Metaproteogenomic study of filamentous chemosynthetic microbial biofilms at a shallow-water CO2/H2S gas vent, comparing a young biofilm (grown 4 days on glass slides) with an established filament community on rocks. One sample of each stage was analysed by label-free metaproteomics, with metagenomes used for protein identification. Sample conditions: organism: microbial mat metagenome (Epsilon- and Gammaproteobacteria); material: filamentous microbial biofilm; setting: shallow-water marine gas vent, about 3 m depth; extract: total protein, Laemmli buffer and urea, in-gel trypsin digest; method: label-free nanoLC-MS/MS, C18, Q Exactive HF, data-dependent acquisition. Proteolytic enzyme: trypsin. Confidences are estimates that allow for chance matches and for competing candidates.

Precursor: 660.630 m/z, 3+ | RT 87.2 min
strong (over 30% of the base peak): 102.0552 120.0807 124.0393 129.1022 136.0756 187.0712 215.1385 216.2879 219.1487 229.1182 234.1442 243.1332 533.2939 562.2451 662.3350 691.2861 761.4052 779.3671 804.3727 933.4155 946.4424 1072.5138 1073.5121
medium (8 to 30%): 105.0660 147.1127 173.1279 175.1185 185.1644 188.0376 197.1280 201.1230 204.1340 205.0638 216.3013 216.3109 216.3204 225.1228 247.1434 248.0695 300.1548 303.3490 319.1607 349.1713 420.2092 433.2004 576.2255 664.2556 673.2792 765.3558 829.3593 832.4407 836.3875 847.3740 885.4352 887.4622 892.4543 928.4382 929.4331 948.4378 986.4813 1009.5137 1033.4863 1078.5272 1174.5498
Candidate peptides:
* GM[Oxidation]EDKSPEEEAVELADSK	very high
PTMs: oxidation on M2 | Calculated mass: 1978.8677 Da | Intensity explained: 29% | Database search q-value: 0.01 | Precursor neutral mass: 1978.868 Da | Termini: one end was not made by the enzyme
Fragment matches:
immonium E: 102.0552
y1-H2O: 129.1022
y1: 147.1127
b2: 205.0638
y2: 234.1442
int. EAV: 300.1548
y3: 349.1713
y4: 420.2092
y5: 533.2939
y6: 662.3350
b6: 664.2556
y7: 761.4052
y8: 832.4407
y10-H2O: 1072.5138
y10-H2O isotope: 1073.5121